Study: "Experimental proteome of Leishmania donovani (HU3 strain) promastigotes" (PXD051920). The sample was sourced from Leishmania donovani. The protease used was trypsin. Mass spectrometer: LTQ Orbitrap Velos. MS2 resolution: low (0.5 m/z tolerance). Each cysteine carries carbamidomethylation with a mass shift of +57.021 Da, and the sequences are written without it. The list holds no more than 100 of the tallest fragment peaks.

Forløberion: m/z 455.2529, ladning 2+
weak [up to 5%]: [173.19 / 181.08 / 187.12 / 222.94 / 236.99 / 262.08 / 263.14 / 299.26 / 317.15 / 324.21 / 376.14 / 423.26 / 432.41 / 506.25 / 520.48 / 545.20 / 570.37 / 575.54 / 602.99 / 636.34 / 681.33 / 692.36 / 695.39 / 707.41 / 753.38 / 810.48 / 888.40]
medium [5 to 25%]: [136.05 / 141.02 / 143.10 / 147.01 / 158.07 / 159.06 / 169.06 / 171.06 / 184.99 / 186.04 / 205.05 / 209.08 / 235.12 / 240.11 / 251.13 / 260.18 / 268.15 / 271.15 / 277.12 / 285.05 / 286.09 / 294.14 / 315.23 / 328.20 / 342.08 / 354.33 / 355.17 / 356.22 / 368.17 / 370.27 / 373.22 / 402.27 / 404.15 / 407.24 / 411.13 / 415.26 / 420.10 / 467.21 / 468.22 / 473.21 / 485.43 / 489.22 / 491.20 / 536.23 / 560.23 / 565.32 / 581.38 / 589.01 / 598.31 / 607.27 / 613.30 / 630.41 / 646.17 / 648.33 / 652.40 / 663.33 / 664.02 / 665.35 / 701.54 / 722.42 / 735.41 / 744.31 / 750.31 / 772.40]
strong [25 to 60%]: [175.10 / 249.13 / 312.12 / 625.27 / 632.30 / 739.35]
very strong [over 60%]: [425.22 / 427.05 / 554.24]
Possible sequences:
* GLNAELHR (almost certain)
Mods: none
Chemical formula: C38H64N14O12
Monoisotopic mass: 908.4828 Da
Precursor error: +9.3 ppm
Explained intensity: 52%
Bonds covered: 7 of 7
Observed mass: 908.491 Da
Order not fixed by the main ion series: none
Peak assignments: y(1) 175.10, y(2) 312.12, y(3) 425.22, y(4) 554.24, y(5) 625.27, y(6) 739.35, y(6)^2+ 370.27, y(7)^2+ 427.05, b(2) 171.06, b(3) 285.05, b(4) 356.22, b(6) 598.31, b(7) 735.41, b(7)^2+ 368.17, y(1)-NH3 158.07, y(2)-H2O 294.14, y(3)-H2O 407.24, y(4)-H2O 536.23, y(5)-H2O 607.27, b(3)-NH3 268.15, b(5)-H2O 467.21, b(5)-NH3 468.22, a(2) 143.10, a(4) 328.20